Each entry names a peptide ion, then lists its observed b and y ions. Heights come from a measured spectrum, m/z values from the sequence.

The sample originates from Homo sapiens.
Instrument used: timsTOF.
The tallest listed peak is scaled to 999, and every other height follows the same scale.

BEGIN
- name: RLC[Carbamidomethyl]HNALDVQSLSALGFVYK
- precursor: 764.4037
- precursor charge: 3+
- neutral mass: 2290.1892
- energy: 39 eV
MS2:
490.740; 877 b8++,
540.274; 699 b9++,
567.282; 796 b4+,
604.304; 723 b10++,
613.334; 455 y5+,
647.820; 447 b11++,
681.325; 374 b5+,
726.419; 398 y6+,
797.456; 569 y7+,
865.446; 552 b7+,
884.488; 999 y8+,
997.572; 585 y9+,
1079.542; 658 b9+,
1084.604; 512 y10+,
1212.662; 162 y11+
END

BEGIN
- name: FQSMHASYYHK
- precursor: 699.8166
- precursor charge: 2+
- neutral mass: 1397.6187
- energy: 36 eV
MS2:
363.166; 974 b3+,
697.330; 899 y5+,
702.303; 999 b6+,
768.367; 250 y6+,
1115.462; 799 b9+,
1123.499; 599 y9+
END

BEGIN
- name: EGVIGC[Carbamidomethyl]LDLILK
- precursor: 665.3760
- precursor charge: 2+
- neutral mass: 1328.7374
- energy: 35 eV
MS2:
601.392; 903 y5+,
714.476; 999 y6+,
931.528; 356 y8+,
1044.612; 821 y9+,
1143.681; 821 y10+
END

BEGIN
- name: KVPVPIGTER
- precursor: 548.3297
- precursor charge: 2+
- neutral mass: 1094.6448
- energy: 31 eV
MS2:
228.171; 164 b2+,
405.209; 194 y3+,
424.292; 282 b4+,
462.231; 279 y4+,
575.315; 249 y5+,
672.367; 999 y6+,
771.436; 200 y7+,
868.489; 583 y8+,
921.540; 194 b9+,
967.557; 129 y9+
END

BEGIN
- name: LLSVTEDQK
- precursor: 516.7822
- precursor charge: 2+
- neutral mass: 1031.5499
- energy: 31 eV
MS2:
227.175; 557 b2+,
390.198; 749 y3+,
519.241; 653 y4+,
620.289; 749 y5+,
719.357; 663 y6+,
806.389; 788 y7+,
919.473; 999 y8+
END